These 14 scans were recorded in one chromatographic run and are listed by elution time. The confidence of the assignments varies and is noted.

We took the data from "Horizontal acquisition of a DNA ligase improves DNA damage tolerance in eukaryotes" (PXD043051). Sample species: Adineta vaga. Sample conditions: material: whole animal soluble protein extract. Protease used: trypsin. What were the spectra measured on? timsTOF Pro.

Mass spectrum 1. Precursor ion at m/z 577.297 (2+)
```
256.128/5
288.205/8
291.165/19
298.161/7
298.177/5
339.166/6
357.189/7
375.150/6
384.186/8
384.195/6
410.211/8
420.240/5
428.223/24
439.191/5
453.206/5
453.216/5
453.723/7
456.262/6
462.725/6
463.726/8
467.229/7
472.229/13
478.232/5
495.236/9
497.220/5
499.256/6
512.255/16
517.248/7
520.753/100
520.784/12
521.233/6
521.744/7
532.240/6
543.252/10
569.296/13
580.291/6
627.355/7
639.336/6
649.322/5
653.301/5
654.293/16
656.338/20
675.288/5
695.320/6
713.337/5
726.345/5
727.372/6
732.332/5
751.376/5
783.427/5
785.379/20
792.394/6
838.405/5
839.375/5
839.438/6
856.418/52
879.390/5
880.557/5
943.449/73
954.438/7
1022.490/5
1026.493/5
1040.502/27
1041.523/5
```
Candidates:
1. LPSAELDHSGK, 99%
Matched intensity: 57%
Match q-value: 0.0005
Order not shown by the fragments: S9-K11
Peak identities: 256.128 -> int PSA | 291.165 -> y3 | 298.177 -> b3 | 384.186 -> y7-H2O 2+ | 410.211 -> y4-H2O | 428.223 -> y4 | 472.229 -> y9 2+ | 495.236 -> b10-H2O 2+ | 520.753 -> y10 2+ | 543.252 -> y5 | 656.338 -> y6 | 785.379 -> y7 | 838.405 -> y8-H2O | 856.418 -> y8 | 943.449 -> y9 | 1022.490 -> y10-H2O | 1040.502 -> y10

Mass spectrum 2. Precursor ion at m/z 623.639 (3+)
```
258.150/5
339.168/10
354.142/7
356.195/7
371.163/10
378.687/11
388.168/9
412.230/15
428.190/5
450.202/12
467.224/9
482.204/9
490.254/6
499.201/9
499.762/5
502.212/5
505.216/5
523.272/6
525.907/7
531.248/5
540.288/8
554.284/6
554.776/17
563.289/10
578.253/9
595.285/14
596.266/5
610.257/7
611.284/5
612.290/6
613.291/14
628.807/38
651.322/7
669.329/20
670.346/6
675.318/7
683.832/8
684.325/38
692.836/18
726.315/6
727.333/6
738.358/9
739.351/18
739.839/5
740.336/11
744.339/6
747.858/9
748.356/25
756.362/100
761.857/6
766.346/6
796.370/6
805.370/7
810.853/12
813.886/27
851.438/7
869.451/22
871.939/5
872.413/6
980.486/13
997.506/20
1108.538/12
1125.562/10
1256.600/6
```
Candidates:
1. ELNQQMQQISEQHQK, 99%
Matched intensity: 70%
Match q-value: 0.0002
Order not shown by the fragments: E1-L2, N3-Q4, H13-K15
Peak identities: 339.168 -> b3-H2O | 356.195 -> int LNQ | 378.687 -> y6 2+ | 412.230 -> y3 | 467.224 -> b4-H2O | 490.254 -> y8-H2O 2+ | 540.288 -> y4 | 554.284 -> y9-H2O 2+ | 554.776 -> y9-NH3 2+ | 563.289 -> y9 2+ | 595.285 -> b5-H2O | 596.266 -> b5-NH3 | 613.291 -> b5 | 628.807 -> y10 2+ | 651.322 -> y5-H2O | 669.329 -> y5 | 683.832 -> y11-H2O 2+ | 684.325 -> y11-NH3 2+ | 692.836 -> y11 2+ | 738.358 -> y6-H2O | 744.339 -> b6 | 747.858 -> y12-H2O 2+ | 748.356 -> y12-NH3 2+ | 756.362 -> y6 | 805.370 -> y13-NH3 2+ | 813.886 -> y13 2+ | 851.438 -> y7-H2O | 869.451 -> y7 | 980.486 -> y8-NH3 | 997.506 -> y8 | 1108.538 -> y9-NH3 | 1125.562 -> y9 | 1256.600 -> y10

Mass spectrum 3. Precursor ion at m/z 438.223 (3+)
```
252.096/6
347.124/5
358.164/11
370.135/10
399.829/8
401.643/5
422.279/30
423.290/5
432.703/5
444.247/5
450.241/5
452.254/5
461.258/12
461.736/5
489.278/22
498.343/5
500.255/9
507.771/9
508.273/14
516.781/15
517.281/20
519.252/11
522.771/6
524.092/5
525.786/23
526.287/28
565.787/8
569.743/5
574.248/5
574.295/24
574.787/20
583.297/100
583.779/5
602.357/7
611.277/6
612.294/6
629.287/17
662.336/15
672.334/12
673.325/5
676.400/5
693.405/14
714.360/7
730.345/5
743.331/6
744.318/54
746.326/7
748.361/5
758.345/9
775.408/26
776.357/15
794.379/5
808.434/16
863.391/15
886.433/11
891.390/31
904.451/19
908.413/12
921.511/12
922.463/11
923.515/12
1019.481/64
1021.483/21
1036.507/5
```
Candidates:
1. FDEIDRDFKK, 99%
Matched intensity: 43%
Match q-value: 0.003
Order not shown by the fragments: F8-K9
Peak identities: 358.164 -> int DEI | 422.279 -> y3 | 452.254 -> y7-H2O 2+ | 461.258 -> y7 2+ | 516.781 -> y8-H2O 2+ | 525.786 -> y8 2+ | 526.287 -> y8 2+ isotope | 574.295 -> y9-H2O 2+ | 574.787 -> y9-NH3 2+ | 583.297 -> y9 2+ | 583.779 -> b9 2+ | 693.405 -> y5 | 748.361 -> a6 | 758.345 -> b6-H2O | 776.357 -> b6 | 808.434 -> y6 | 863.391 -> a7 | 891.390 -> b7 | 921.511 -> y7

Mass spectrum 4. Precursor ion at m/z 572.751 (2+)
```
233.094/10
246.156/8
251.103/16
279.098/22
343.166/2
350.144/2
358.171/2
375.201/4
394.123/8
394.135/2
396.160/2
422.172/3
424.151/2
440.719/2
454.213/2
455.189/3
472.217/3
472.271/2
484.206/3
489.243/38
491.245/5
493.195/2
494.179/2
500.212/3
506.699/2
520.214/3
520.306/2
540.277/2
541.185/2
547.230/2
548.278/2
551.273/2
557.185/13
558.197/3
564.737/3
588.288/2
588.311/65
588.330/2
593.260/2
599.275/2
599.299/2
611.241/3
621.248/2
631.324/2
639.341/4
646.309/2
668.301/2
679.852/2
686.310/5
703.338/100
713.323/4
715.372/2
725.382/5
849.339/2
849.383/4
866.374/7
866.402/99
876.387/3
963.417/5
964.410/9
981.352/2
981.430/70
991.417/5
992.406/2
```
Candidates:
1. YDYDVNEAR, 99%
Matched intensity: 80%
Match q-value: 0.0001
Order not shown by the fragments: A8-R9
Peak identities: 246.156 -> y2 | 251.103 -> a2 | 279.098 -> b2 | 343.166 -> y6-H2O 2+ | 358.171 -> y3-NH3 | 375.201 -> y3 | 394.123 -> int DYD | 424.151 -> b3-H2O | 472.217 -> y4-NH3 | 489.243 -> y4 | 493.195 -> int DYDV | 557.185 -> b4 | 588.311 -> y5 | 686.310 -> y6-NH3 | 703.338 -> y6 | 849.383 -> y7-NH3 | 866.402 -> y7 | 963.417 -> y8-H2O | 964.410 -> y8-NH3 | 981.430 -> y8

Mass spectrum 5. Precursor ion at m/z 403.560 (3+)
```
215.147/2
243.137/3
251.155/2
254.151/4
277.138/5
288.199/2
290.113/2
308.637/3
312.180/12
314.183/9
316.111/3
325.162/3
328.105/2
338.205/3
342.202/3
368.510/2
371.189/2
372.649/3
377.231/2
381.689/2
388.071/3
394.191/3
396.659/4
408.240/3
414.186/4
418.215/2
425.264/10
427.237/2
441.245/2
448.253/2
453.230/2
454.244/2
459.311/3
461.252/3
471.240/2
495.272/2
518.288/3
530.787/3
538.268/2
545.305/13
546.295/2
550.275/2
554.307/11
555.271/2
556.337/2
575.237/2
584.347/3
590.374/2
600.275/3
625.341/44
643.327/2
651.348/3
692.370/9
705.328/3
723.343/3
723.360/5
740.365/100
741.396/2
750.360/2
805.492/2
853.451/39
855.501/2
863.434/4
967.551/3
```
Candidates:
1. IELLDAEIHR, 99%
Matched intensity: 59%
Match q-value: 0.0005
Order not shown by the fragments: I1-E2, H9-R10
Peak identities: 243.137 -> b2 | 312.180 -> y2 | 338.205 -> b3-H2O | 342.202 -> int LLD | 408.240 -> y3-NH3 | 425.264 -> y3 | 427.237 -> y7 2+ | 554.307 -> y4 | 625.341 -> y5 | 723.343 -> y6-NH3 | 740.365 -> y6 | 853.451 -> y7

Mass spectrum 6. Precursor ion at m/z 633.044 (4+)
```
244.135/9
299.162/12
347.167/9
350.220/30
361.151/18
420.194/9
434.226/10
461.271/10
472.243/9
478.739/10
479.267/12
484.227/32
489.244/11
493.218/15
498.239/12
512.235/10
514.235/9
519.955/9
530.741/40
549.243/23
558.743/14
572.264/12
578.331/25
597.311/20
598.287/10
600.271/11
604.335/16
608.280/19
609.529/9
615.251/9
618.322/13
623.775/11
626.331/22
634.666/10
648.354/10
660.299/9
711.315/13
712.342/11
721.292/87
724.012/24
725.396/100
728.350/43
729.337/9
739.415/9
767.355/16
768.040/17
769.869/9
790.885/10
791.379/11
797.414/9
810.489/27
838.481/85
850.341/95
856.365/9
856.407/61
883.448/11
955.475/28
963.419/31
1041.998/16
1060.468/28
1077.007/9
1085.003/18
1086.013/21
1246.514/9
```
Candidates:
1. TQMSSDDLAHFQNVVQMIHDGR, 90%
Matched intensity: 22%
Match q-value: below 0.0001
Order not shown by the fragments: T1-Q2, S4-A9, H10-V14, D20-R22
Peak identities: 299.162 -> y5 2+ | 347.167 -> y3 | 361.151 -> b3 | 420.194 -> y7-NH3 2+ | 484.227 -> y4 | 489.244 -> int FQNV | 597.311 -> y5 | 711.315 -> y6-NH3 | 728.350 -> y6 | 767.355 -> y20 3+ | 790.885 -> y13 2+ | 856.407 -> y7 | 955.475 -> y8 | 1085.003 -> y19 2+

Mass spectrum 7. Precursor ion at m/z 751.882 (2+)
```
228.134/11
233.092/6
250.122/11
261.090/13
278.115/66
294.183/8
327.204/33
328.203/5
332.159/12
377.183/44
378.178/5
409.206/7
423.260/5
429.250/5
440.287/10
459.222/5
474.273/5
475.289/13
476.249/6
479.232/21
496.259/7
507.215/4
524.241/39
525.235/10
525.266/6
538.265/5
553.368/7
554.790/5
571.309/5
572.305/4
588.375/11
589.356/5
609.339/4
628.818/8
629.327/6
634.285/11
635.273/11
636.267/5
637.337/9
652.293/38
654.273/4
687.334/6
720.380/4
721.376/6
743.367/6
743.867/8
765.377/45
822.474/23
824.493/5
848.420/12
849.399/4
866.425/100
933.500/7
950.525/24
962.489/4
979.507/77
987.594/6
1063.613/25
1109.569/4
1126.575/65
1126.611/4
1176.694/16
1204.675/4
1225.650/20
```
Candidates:
1. YNVFLTLQDDFK, 99%
Matched intensity: 65%
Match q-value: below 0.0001
Order not shown by the fragments: Y1-N2, F11-K12
Peak identities: 250.122 -> a2 | 261.090 -> b2-NH3 | 278.115 -> b2 | 294.183 -> y2 | 377.183 -> b3 | 409.206 -> y3 | 474.273 -> int NVFL | 475.289 -> int FLTL | 507.215 -> b4-NH3 | 524.241 -> b4 | 554.790 -> y9-H2O 2+ | 609.339 -> a5 | 634.285 -> y5-H2O | 635.273 -> y5-NH3 | 637.337 -> b5 | 652.293 -> y5 | 720.380 -> b6-H2O | 743.367 -> p-NH3 2+ | 743.867 -> p-NH3 2+ isotope | 765.377 -> y6 | 848.420 -> y7-H2O | 849.399 -> y7-NH3 | 866.425 -> y7 | 962.489 -> b8-NH3 | 979.507 -> b8 | 1109.569 -> y9-NH3 | 1126.575 -> y9 | 1225.650 -> y10

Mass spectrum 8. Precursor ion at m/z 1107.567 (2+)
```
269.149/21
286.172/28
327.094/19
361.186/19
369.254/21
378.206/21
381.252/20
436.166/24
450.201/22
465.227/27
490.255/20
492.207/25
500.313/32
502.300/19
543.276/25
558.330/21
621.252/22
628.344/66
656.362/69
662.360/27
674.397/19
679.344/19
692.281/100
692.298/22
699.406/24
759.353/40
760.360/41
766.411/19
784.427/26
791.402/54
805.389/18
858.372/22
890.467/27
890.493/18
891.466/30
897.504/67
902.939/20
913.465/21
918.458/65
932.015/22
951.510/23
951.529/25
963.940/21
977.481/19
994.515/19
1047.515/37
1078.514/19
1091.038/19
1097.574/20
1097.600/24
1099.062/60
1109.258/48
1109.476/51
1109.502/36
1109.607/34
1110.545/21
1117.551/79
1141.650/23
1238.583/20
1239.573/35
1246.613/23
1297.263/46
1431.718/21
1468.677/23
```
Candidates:
1. IATLEQQLAEAQLIAEDSDR, 99%
Matched intensity: 33%
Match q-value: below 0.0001
Order not shown by the fragments: I1-T3, L4-Q6, A11-Q12, D17-R20
Peak identities: 286.172 -> b3 | 381.252 -> b4-H2O | 492.207 -> y4 | 621.252 -> y5 | 656.362 -> b6 | 692.281 -> y6 | 766.411 -> b7-H2O | 784.427 -> b7 | 897.504 -> b8 | 918.458 -> y8 | 951.510 -> b9-NH3 | 1097.574 -> b10 | 1099.062 -> p-NH3 2+ | 1117.551 -> y10 | 1246.613 -> y11

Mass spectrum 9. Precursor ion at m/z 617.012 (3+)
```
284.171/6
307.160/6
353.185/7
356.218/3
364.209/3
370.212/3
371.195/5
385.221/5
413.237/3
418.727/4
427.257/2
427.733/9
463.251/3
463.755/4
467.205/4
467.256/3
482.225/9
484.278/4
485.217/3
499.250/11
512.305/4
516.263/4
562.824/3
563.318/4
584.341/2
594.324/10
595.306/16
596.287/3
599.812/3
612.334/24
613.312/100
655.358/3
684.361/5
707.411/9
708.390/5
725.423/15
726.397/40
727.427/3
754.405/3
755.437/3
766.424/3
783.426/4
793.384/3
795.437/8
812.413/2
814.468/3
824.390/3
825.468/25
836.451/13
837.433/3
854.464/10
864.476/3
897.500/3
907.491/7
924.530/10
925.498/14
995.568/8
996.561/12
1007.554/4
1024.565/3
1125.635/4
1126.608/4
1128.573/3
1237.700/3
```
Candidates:
1. QIQELIEAVVLPMTHK, 99%
Matched intensity: 80%
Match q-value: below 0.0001
Order not shown by the fragments: Q1-Q3, H15-K16
Peak identities: 284.171 -> y2 | 307.160 -> y5 2+ | 353.185 -> b3-NH3 | 356.218 -> int ELI | 370.212 -> b3 | 371.195 -> int IQE | 385.221 -> y3 | 413.237 -> y7 2+ | 427.257 -> int LIEA | 467.205 -> int PMTH | 482.225 -> b4-NH3 | 484.278 -> int IQEL | 499.250 -> b4 | 516.263 -> y4 | 584.341 -> a5 | 594.324 -> b5-H2O | 595.306 -> b5-NH3 | 596.287 -> y5-NH3 | 612.334 -> b5 | 613.312 -> y5 | 707.411 -> b6-H2O | 708.390 -> b6-NH3 | 725.423 -> b6 | 726.397 -> y6 | 795.437 -> y14-H2O 2+ | 825.468 -> y7 | 836.451 -> b7-H2O | 837.433 -> b7-NH3 | 854.464 -> b7 | 897.500 -> a8 | 907.491 -> b8-H2O | 924.530 -> y8 | 925.498 -> b8 | 995.568 -> y9 | 1007.554 -> b9-NH3 | 1024.565 -> b9 | 1237.700 -> y11

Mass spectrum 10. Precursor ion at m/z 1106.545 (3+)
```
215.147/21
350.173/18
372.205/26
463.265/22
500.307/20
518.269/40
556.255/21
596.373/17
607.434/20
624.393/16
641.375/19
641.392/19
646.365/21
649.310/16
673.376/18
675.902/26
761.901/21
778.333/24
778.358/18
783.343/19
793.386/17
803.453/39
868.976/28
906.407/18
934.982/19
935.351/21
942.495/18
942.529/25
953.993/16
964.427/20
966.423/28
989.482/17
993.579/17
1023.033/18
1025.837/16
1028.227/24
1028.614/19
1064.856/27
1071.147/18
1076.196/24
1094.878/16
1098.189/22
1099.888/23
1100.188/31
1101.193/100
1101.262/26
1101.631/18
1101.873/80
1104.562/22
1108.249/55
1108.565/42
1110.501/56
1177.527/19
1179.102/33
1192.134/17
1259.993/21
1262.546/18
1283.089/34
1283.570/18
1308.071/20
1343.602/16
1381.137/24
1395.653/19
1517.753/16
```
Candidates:
1. EILTALISEHKLEQFEYYFGQMESQQR, 90%
Matched intensity: 18%
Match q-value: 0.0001
Order not shown by the fragments: E1-I2, L3-A5, I7-Q14, E16-Y17, F19-G20, M22-E23, S24-R27
Peak identities: 518.269 -> y4 | 641.392 -> b6 | 778.358 -> y6 | 783.343 -> y12 2+ | 803.453 -> b14 2+ | 906.407 -> y7 | 1023.033 -> b17 2+ | 1025.837 -> y25 3+ | 1104.562 -> b18 2+ | 1110.501 -> y9 | 1395.653 -> y22 2+

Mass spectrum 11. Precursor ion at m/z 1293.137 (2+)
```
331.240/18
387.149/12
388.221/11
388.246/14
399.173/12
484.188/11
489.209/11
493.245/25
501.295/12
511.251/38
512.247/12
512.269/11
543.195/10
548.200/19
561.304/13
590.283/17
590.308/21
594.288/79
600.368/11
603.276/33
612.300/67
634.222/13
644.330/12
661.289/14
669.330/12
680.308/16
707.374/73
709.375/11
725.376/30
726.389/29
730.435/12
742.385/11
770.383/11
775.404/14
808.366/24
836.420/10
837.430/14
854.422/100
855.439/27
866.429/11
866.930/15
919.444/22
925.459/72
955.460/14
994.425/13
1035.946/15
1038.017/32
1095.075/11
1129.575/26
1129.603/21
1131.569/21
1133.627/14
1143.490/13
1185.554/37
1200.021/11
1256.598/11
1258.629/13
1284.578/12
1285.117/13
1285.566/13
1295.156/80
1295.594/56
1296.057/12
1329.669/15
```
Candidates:
1. [Gln->pyro-Glu]-QGQTITLEAPYAAEPLPTMTWQR, 90%
Matched intensity: 45%
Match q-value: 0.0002
Order not shown by the fragments: Q1-I5, P10-A12, P15-L16, P17-M19, T20-R23
Peak identities: 493.245 -> b5-H2O | 511.251 -> b5 | 590.308 -> y4 | 594.288 -> b6-H2O | 612.300 -> b6 | 707.374 -> b7-H2O | 725.376 -> b7 | 836.420 -> b8-H2O | 854.422 -> b8 | 866.429 -> y15 2+ | 866.930 -> y15 2+ isotope | 919.444 -> y7 | 925.459 -> b9 | 1038.017 -> y18 2+ | 1129.575 -> y9 | 1256.598 -> b12 | 1258.629 -> y10 | 1329.669 -> y11

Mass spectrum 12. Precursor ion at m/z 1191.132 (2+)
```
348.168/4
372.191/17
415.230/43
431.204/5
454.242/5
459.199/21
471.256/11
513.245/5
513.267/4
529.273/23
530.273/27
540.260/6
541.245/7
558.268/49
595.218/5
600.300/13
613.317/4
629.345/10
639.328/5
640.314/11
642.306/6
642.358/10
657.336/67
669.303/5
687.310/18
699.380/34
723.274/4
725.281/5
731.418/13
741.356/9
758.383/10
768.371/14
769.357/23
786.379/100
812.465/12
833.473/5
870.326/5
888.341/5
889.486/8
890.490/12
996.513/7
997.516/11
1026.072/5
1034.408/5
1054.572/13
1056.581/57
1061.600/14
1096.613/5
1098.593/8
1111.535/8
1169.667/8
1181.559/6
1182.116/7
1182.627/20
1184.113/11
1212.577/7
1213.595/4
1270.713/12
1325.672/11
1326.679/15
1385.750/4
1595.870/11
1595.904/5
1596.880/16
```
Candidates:
1. WSGQVVEPIDTLPFLGLNPGNK, 65%
2. WSGQVVEPLDTLPFLGLNPGNK, 30%
Peak identities (top candidate): 372.191 -> int SGQV | 415.230 -> y4 | 431.204 -> a4 | 459.199 -> b4 | 529.273 -> y5 | 530.273 -> a5 | 540.260 -> b5-H2O | 541.245 -> b5-NH3 | 558.268 -> b5 | 629.345 -> a6 | 639.328 -> b6-H2O | 640.314 -> b6-NH3 | 642.358 -> y6 | 657.336 -> b6 | 699.380 -> y7 | 758.383 -> a7 | 768.371 -> b7-H2O | 769.357 -> b7-NH3 | 786.379 -> b7 | 812.465 -> y8 | 996.513 -> b9 | 1026.072 -> y19 2+ | 1054.572 -> y20 2+ | 1056.581 -> y10 | 1111.535 -> b10 | 1169.667 -> y11 | 1182.116 -> p-H2O 2+ | 1182.627 -> p-NH3 2+ | 1212.577 -> b11 | 1270.713 -> y12 | 1325.672 -> b12 | 1326.679 -> b12 isotope | 1385.750 -> y13 | 1595.870 -> y15 | 1596.880 -> y15 isotope

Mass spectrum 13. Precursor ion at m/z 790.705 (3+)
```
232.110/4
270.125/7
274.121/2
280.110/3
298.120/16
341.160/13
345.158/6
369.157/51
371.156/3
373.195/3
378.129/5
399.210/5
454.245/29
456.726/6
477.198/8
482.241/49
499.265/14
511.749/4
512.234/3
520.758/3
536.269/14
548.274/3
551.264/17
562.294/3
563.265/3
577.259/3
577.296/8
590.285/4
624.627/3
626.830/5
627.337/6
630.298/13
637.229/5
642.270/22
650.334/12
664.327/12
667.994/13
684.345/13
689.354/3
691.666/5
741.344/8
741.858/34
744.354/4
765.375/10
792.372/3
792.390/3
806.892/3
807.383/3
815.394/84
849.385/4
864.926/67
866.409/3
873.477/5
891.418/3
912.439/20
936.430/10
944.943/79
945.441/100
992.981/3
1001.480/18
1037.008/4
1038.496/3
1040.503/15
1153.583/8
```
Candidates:
1. [Gln->pyro-Glu]-QWALC[Carbamidomethyl]VFDDVIQFTGAHSHR, 99%
Matched intensity: 86%
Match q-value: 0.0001
Order not shown by the fragments: Q1-W2, G15-A16, S18-R20
Peak identities: 270.125 -> a2 | 274.121 -> int LC[Carbamidomethyl] | 280.110 -> b2-H2O | 298.120 -> b2 | 341.160 -> a3 | 345.158 -> int ALC[Carbamidomethyl] | 369.157 -> b3 | 378.129 -> int FDD | 399.210 -> y3 | 454.245 -> a4 | 456.726 -> y8 2+ | 477.198 -> int VFDD | 482.241 -> b4 | 511.749 -> y9-H2O 2+ | 520.758 -> y9 2+ | 536.269 -> y4 | 577.296 -> y10 2+ | 590.285 -> y5-NH3 | 626.830 -> y11 2+ | 627.337 -> y11 2+ isotope | 642.270 -> b5 | 664.327 -> y6 | 667.994 -> y17 3+ | 684.345 -> y12 2+ | 691.666 -> y18 3+ | 741.344 -> b6 | 741.858 -> y13 2+ | 765.375 -> y7 | 815.394 -> y14 2+ | 864.926 -> y15 2+ | 912.439 -> y8 | 936.430 -> y16-NH3 2+ | 944.943 -> y16 2+ | 945.441 -> y16 2+ isotope | 992.981 -> y17-NH3 2+ | 1001.480 -> y17 2+ | 1037.008 -> y18 2+ | 1040.503 -> y9 | 1153.583 -> y10

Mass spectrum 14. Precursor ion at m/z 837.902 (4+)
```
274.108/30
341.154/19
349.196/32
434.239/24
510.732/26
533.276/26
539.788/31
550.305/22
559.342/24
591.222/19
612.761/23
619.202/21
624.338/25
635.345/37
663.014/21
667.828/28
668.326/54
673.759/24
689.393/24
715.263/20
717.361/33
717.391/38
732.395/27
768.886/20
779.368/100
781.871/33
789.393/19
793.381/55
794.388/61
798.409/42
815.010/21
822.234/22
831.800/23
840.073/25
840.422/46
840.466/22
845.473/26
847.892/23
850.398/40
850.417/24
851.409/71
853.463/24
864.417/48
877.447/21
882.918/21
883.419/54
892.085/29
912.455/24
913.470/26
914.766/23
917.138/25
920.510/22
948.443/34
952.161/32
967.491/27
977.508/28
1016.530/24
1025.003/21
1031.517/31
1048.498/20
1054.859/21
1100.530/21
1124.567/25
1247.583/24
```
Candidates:
1. LLHLHDAFEEEVEMAMVTEFIAGGELFDR, 90%
Matched intensity: 19%
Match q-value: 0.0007
Order not shown by the fragments: L1-E11, M14-A15, V17-T18, G23-E25, L26-R29
Peak identities: 533.276 -> y4-NH3 | 550.305 -> y4 | 667.828 -> b11 2+ | 717.361 -> b12 2+ | 781.871 -> b13 2+ | 793.381 -> y7 | 864.417 -> y8 | 882.918 -> b15 2+ | 948.443 -> b16 2+ | 977.508 -> y9 | 1048.498 -> b18 2+ | 1124.567 -> y10